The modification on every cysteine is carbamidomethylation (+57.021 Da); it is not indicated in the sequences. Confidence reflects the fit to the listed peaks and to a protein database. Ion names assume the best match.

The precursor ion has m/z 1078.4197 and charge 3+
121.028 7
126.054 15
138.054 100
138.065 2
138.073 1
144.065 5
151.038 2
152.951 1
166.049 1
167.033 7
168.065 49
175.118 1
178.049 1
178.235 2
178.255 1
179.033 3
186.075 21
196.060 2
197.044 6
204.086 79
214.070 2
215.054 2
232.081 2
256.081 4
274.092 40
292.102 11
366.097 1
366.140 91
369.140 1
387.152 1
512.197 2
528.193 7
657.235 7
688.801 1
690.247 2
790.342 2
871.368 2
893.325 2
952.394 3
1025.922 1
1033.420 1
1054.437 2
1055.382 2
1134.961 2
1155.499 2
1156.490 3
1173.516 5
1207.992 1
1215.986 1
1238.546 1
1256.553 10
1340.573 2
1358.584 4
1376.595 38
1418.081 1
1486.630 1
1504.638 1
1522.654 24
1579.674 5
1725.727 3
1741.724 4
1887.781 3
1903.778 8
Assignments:
y1	175.118
b3	387.152
b3-H2O	369.140
HexNAc fragment oxonium	138.054
HexNAc fragment oxonium	144.065
HexNAc-2H2O oxonium	168.065
HexNAc-H2O oxonium	186.075
HexNAc oxonium	204.086
NeuAc-H2O oxonium	274.092
NeuAc oxonium	292.102
HexHexNAc oxonium	366.140
HexHexNAcFuc oxonium	512.197
Hex2HexNAc oxonium	528.193
HexHexNAcNeuAc oxonium	657.235
Y1++	688.801
Y2++	790.342
Y3++	871.368
Y4++	952.394
Y5++	1033.420
Y0	1173.516
Y1	1376.595
Y1+Fuc	1522.654
Y2	1579.674
Y2+Fuc	1725.727
Y3	1741.724
Y4	1903.778
Leading candidate: EEQYN[Glycan:HexNAc4Hex5Fuc1NeuAc1]STFR
Estimated probability: 90%
Elemental formula: C129H201N19O76
Mass error: -2.3 ppm
Share of listed intensity explained: 83%
Backbone bonds with an ion: 2 of 8
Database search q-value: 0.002
From protein: Immunoglobulin heavy constant gamma 3 (IGHG3, P01860)
Location: 223-231
Observed mass: 3232.237 Da

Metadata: The biological source of the sample is Homo sapiens. Experimental condition: material: blood plasma, purified IgG; clinical group: benign prostatic hyperplasia; extract: HILIC N-glycopeptide enrichment. Enzyme used for proteolysis: trypsin. Instrument used: Orbitrap Fusion Lumos. Fragmentation used: HCD.